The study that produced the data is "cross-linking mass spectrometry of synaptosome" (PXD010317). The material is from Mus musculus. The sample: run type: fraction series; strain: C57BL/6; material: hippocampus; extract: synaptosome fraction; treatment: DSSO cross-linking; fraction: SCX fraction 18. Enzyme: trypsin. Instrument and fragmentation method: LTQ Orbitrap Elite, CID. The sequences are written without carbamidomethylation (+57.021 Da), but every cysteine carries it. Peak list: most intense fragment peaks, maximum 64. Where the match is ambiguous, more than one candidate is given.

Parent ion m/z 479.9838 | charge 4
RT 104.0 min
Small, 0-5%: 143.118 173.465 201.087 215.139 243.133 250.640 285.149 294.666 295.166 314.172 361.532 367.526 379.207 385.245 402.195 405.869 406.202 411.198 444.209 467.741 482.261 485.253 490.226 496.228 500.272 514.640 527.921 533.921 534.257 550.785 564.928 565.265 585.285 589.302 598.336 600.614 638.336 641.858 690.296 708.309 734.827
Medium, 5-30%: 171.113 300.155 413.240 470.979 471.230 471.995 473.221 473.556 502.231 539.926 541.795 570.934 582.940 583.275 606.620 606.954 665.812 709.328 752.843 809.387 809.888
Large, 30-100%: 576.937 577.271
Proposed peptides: {"VAELSSDDFHLDRHLY": "99%"}
Elemental formula: C85H125N23O28 | Calculated mass: 1915.9064 Da | Precursor mass error: -0.2 ppm | Backbone bonds with an ion: 10 of 15 | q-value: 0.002 | Protein match: Golgi apparatus protein 1 (Glg1, Q61543) | Protein positions: 294-309 | Organism: Mus musculus | Cleavage: one end was not made by the enzyme
Marked peaks:
y14^3+ 13C: 583.275
y15^3+ 13C: 606.954
y14^3+: 582.940
y12^2+: 752.843
y15^3+: 606.620
y12^3+: 502.231
y13^3+: 539.926
y11^2+: 709.328
b2: 171.113
y10^2+: 665.812
y13^2+ 13C: 809.888
y13^2+: 809.387
y11^3+ 13C: 473.556
y11^3+: 473.221
b4: 413.240
b3: 300.155
y8^2+: 550.785
y8^3+: 367.526
y9^3+ 13C: 406.202
y10^3+: 444.209
y9^3+: 405.869
int(AEL): 314.172
a4: 385.245
b5-18: 482.261
a2: 143.118
y2: 295.166
y4^2+: 294.666
b5: 500.272